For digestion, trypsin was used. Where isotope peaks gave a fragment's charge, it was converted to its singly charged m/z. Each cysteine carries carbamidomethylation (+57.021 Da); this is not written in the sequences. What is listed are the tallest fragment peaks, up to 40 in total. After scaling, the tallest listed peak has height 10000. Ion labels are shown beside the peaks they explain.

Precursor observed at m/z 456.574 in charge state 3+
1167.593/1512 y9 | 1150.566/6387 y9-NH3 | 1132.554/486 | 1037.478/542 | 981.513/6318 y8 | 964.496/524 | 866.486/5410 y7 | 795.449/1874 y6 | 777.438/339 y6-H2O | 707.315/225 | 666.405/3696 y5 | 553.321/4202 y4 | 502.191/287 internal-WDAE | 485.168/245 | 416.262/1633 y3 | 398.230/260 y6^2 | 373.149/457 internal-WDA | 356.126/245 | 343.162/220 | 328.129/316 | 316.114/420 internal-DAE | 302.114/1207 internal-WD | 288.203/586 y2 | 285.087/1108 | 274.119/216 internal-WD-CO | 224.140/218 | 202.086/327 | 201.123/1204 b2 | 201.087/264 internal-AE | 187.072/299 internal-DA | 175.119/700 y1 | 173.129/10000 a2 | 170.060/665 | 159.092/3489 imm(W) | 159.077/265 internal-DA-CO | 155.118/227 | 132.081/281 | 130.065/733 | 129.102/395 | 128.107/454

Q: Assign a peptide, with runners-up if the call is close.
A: TVWDAELHQLR (prob. 99%)

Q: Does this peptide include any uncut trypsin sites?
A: No.

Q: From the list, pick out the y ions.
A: y1, y2, y3, y4, y5, y6, y7, y8 and y9.